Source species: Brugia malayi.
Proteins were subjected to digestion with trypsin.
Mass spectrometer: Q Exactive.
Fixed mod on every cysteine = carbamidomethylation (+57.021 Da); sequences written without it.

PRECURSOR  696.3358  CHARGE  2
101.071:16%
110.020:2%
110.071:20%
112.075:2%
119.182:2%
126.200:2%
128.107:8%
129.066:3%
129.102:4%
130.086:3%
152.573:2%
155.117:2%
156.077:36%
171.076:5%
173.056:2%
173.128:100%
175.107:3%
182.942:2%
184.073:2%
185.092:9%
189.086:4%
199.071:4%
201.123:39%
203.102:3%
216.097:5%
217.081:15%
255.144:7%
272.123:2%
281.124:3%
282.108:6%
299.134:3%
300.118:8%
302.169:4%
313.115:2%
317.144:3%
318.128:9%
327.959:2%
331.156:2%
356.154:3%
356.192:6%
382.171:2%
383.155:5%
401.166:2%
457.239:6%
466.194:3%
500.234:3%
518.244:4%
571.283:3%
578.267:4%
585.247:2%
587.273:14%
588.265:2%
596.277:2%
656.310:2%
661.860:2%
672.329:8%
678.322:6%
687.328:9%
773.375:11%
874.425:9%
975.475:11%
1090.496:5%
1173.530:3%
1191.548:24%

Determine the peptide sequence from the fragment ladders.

Taking the precursor at m/z 696.3358 with its charge of 2+, we get a neutral mass of 1390.657 Da.

y ladder, starting at 19.018 for water plus a proton, read from the C-terminus:
y1 156.077: +137.059 = H
y2 255.144: +99.067 = V
y3 356.192: +101.048 = T
y4 457.239: +101.047 = T
y5 571.283: +114.044 = N
y6 672.329: +101.046 = T
y7 773.375: +101.046 = T
y8 874.425: +101.050 = T
y9 975.475: +101.050 = T
y10 1090.496: +115.021 = D
y11 1191.548: +101.052 = T
Step from the final y ion to the whole peptide (MH+): 200.12 = a gap consistent with L/I + S, or T + V

b ions: N-terminus first, starting mass one proton (1.007):
b2 201.123: +200.116 = a gap consistent with L/I + S, or T + V
b3 302.169: +101.046 = T
b5 518.244: +216.075 = a gap consistent with D + T, or E + S

Putting the steps together: [200.116 Da]TDTTTTNTTVH. This is not a full sequence.

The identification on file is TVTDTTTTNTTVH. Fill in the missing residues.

- TV: calculated 200.116, observed 200.116
Total: 1390.658 Da calculated, 1390.657 Da from the precursor.

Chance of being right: 99%
Interpreted peaks:
H immonium 110.071
y1 156.077
a2 173.128
int TT-CO 175.107
int TT-H2O 185.092
int TD-CO 189.086
int TD-H2O 199.071
b2 201.123
int TT 203.102
int TN 216.097
int TD 217.081
y2 255.144
int TTN-H2O 299.134
int TDT-H2O 300.118
b3 302.169
int TTN 317.144
int TDT 318.128
y3 356.192
y4 457.239
b5-H2O 500.234
b5 518.244
y5 571.283
y11-H2O++ 587.273
y11++ 596.277
y6 672.329
prec-H2O++ 687.328
y7 773.375
y8 874.425
y9 975.475
y10 1090.496
y11-H2O 1173.530
y11 1191.548